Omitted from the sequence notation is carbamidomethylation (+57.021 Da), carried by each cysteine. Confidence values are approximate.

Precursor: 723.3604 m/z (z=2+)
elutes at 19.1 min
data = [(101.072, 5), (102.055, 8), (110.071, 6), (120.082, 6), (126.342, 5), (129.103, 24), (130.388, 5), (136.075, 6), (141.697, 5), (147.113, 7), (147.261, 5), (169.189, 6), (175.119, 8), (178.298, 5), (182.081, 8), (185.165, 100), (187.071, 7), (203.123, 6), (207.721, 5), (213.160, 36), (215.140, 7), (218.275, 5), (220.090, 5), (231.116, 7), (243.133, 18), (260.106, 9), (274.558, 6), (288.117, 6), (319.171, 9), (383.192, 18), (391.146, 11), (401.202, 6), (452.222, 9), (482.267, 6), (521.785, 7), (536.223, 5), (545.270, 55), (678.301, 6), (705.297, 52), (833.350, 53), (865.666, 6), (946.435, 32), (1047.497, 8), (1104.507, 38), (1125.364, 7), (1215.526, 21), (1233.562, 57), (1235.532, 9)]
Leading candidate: VIEGTLQCPESGR (strong)
PTMs: only the fixed ones
Molecular formula: C59H100N18O22S
Calculated mass: 1444.6980 Da
Precursor mass error: +5.7 ppm
Matched intensity: 72%
Cleavages seen: 9 of 12
Source protein: Multifunctional methyltransferase subunit TRM112-like protein (TRMT112, Q9UI30)
Residues: 93-105
Protein's organism: Homo sapiens
Observed mass: 1444.706 Da
Annotation: 175.119 y1, 319.171 y3, 545.270 y5, 705.297 y6, 833.350 y7, 946.435 y8, 1047.497 y9, 1104.507 y10, 1233.562 y11, 213.160 b2, 1215.526 y11-H2O, 482.267 b5-H2O, 185.165 a2, 187.071 int(EG), 215.140 int(TL), 243.133 int(IE), 288.117 int(EGT), 401.202 int(IEGT), 101.072 Imm-Q, 102.055 Imm-E

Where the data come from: The material is from Homo sapiens. Conditions of this sample: run type: fraction series; strain: Hep3B; material: cells; health: hepatocellular carcinoma; method: Q Exactive, data-dependent LC-MS/MS; fraction: fraction 1. The peptide ions were fragmented by HCD.